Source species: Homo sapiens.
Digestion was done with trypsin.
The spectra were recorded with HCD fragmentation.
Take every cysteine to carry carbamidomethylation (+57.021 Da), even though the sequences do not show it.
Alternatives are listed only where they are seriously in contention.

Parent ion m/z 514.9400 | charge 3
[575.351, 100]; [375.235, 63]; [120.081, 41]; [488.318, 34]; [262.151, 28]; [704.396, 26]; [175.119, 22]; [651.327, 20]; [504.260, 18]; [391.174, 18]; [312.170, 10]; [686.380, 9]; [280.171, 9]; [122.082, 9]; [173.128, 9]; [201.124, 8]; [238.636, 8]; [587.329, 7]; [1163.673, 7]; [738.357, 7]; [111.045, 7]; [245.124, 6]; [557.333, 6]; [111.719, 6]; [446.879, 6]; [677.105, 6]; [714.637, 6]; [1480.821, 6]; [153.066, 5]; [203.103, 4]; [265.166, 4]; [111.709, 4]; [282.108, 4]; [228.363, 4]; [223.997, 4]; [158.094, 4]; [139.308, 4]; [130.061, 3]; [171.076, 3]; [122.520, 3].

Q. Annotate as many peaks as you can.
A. 120.081 imm F; 158.094 y1-NH3; 171.076 b2-CH4SO; 173.128 internal SL-CO; 175.119 y1; 201.124 internal SL; 245.124 y2-NH3; 262.151 y2; 375.235 y3; 391.174 b3; 488.318 y4; 504.260 b4; 557.333 y5-H2O; 575.351 y5; 587.329 b5-CH4SO; 651.327 b5; 686.380 y6-H2O; 704.396 y6; 738.357 b6

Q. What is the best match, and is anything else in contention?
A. SM(+15.99)RIFSTESLLSR
Est. probability: 90%

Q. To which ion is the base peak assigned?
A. The ion at m/z 575.351 is y5, corresponding to the last 5 residues (SLLSR), charge 1+.

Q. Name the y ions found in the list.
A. y1, y2, y3, y4, y5 and y6.

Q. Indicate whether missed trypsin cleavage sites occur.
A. No cut occurred after R3, so the count is 1.

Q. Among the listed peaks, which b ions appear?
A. b3, b4, b5 and b6.